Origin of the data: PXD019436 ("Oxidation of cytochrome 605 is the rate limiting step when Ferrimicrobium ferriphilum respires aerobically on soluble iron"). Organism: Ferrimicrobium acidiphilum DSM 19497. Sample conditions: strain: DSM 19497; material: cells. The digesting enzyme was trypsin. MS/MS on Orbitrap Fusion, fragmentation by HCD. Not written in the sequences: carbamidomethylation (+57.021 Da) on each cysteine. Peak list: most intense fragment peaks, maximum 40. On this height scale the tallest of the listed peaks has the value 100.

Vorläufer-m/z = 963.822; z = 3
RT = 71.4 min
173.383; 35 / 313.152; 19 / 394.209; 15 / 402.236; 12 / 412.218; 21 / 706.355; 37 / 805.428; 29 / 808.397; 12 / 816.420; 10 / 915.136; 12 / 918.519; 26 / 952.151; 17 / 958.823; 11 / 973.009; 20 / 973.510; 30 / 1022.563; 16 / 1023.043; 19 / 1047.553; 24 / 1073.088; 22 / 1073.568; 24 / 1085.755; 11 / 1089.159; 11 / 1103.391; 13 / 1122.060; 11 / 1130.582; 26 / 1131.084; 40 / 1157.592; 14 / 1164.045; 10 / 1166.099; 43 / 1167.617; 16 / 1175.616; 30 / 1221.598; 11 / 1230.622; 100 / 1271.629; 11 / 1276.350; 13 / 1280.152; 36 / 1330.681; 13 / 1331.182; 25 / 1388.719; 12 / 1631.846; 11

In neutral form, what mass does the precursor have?
Applying (m/z − 1.00728) × 3 yields 2888.444 Da.

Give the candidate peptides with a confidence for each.
GATTVEADTVEAIDKNVQELVSAMLER [0.99]

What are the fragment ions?
313.152	b4-18
394.209	y7-18^2
412.218	b5-18
706.355	y6
805.428	y7
808.397	b16^2
816.420	y14^2
973.009	y17^2
973.510	y17^2 M+1
1047.553	y9
1122.060	y20-17^2
1130.582	y20^2
1131.084	y20^2 M+1
1157.592	y10-18
1166.099	y21^2
1175.616	y10
1230.622	y22^2
1280.152	y23^2
1330.681	y24^2
1331.182	y24^2 M+1
1388.719	y12
1631.846	y14

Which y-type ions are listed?
y6, y7, y9, y10, y12, y14, y17, y20, y21, y22, y23 and y24.

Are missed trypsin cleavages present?
Yes, 1: after K15.